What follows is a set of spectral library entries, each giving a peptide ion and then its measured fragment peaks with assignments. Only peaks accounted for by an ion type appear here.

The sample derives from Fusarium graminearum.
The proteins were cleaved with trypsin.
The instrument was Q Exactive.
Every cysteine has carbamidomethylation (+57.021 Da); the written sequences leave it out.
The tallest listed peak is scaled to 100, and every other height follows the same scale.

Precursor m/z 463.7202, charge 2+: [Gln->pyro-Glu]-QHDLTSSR
84.05 [6] [a1], 86.10 [11] [immonium L/I], 110.07 [26] [immonium H], 158.09 [7] [y1-NH3], 175.12 [21] [y1]
189.09 [5] [internal TS], 221.10 [81] [a2], 245.13 [5] [y2-NH3], 249.10 [91] [b2], 253.09 [5] [internal HD]
262.15 [5] [y2], 332.16 [4] [y3-NH3], 336.13 [7] [a3], 349.18 [27] [y3], 364.13 [100] [b3]
408.21 [10] [y7(2+)], 432.22 [5] [y4-H2O], 433.21 [5] [y4-NH3], 449.22 [13] [a4], 450.23 [68] [y4]
454.72 [7] [p-H2O(2+)], 477.21 [9] [b4], 563.32 [42] [y5], 660.34 [8] [y6-H2O], 678.34 [54] [y6]
Assignment confidence: 99%

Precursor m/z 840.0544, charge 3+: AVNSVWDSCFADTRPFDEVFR
175.12 [14] [y1], 184.07 [7] [internal NS-H2O], 202.08 [8] [internal NS], 283.14 [11] [internal VNS-H2O], 285.16 [9] [b3]
301.15 [5] [internal VNS], 305.16 [4] [y2-NH3], 354.18 [33] [b4-H2O], 372.19 [17] [b4], 421.26 [3] [y3]
453.25 [9] [b5-H2O], 533.28 [4] [y8(2+)], 550.30 [26] [y4], 583.80 [67] [y9(2+)], 657.34 [3] [b6]
830.38 [6] [y13(2+)], 873.90 [51] [y14(2+)], 909.45 [16] [y7], 931.41 [34] [y15(2+)], 1015.94 [5] [y16-NH3(2+)]
1024.46 [100] [y16(2+)], 1073.99 [9] [y17(2+)], 1074.49 [17] [y17(2+) 13C], 1117.50 [13] [y18(2+)], 1166.00 [6] [y19-NH3(2+)]
1166.59 [13] [y9], 1174.52 [18] [y19(2+)]
Assignment confidence: 99%

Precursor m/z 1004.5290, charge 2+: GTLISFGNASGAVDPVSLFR
159.08 [1] [b2], 175.12 [6] [y1], 199.18 [2] [internal LI-CO], 201.12 [2] [internal IS], 207.11 [2] [internal SF-CO]
227.18 [2] [internal LI], 235.11 [2] [internal SF], 243.11 [1] [internal GNA], 254.15 [30] [b3-H2O], 272.16 [10] [b3]
284.16 [1] [internal PVS], 305.16 [2] [y2-NH3], 314.21 [2] [internal LIS], 322.19 [5] [y2], 357.25 [3] [a4]
385.25 [3] [b4], 435.27 [3] [y3], 444.28 [2] [a5], 454.27 [2] [b5-H2O], 472.28 [3] [b5]
522.30 [8] [y4], 601.34 [2] [b6-H2O], 700.41 [2] [y6-H2O], 701.40 [2] [y6-NH3], 718.43 [100] [y6]
816.43 [2] [y7-NH3], 833.45 [16] [y7], 844.43 [2] [b9-NH3], 861.44 [2] [b9], 932.52 [11] [y8]
1060.58 [21] [y10], 1147.62 [32] [y11], 1218.65 [17] [y12], 1315.67 [2] [y13-NH3], 1332.70 [10] [y13]
1389.72 [29] [y14], 1536.78 [14] [y15], 1605.81 [1] [y16-H2O], 1606.78 [3] [y16-NH3], 1623.82 [26] [y16]
1736.89 [2] [y17]
Assignment confidence: 99%

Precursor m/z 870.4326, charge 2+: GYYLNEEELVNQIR
136.08 [100] [immonium Y], 175.12 [19] [y1], 193.10 [20] [a2], 221.09 [19] [b2], 228.13 [3] [internal LN]
243.11 [3] [internal NQ], 244.09 [8] [internal NE], 249.16 [12] [internal YL-CO], 277.16 [6] [internal YL], 288.20 [8] [y2]
357.18 [3] [internal LNE], 373.14 [4] [internal NEE], 384.16 [40] [b3], 391.20 [6] [internal YLN], 416.26 [10] [y3]
469.25 [3] [a4], 486.22 [3] [internal LNEE], 497.24 [3] [b4], 502.18 [3] [internal NEEE], 513.28 [7] [y4-NH3]
520.24 [3] [internal YLNE], 530.31 [47] [y4], 594.26 [6] [b5-NH3], 629.37 [36] [y5], 723.30 [5] [b6-NH3]
740.33 [3] [b6], 742.46 [36] [y6], 853.50 [3] [y7-H2O], 982.53 [7] [y8-H2O], 983.51 [3] [y8-NH3]
1000.55 [60] [y8], 1111.58 [10] [y9-H2O], 1129.59 [49] [y9], 1226.61 [15] [y10-NH3], 1243.63 [82] [y10]
1339.70 [5] [y11-NH3], 1356.72 [28] [y11], 1519.77 [5] [y12]
Assignment confidence: 99%

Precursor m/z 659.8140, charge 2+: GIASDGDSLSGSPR
131.08 [9] [internal AS-CO], 141.07 [5] [internal AS-H2O], 143.12 [100] [a2], 158.09 [3] [y1-NH3], 159.08 [10] [internal AS]
171.11 [64] [b2], 175.12 [11] [y1], 185.09 [3] [internal SP], 201.12 [3] [internal SL], 203.07 [5] [internal SD]
242.15 [22] [b3], 255.15 [8] [y2-NH3], 256.09 [7] [internal ASD-H2O], 260.09 [4] [internal SDG], 272.17 [13] [y2]
274.10 [5] [internal ASD], 288.08 [3] [internal DGD], 311.17 [3] [b4-H2O], 329.19 [2] [b4], 359.21 [5] [y3]
375.12 [8] [internal SDGD], 398.22 [3] [y4-H2O], 416.23 [20] [y4], 426.20 [4] [b5-H2O], 503.26 [46] [y5]
616.35 [20] [y6], 650.81 [6] [p-H2O(2+)], 703.38 [43] [y7], 818.40 [15] [y8], 875.42 [49] [y9]
972.45 [5] [y10-H2O], 990.45 [37] [y10], 1059.47 [6] [y11-H2O], 1077.49 [50] [y11], 1130.51 [7] [y12-H2O]
1148.52 [36] [y12]
Assignment confidence: 99%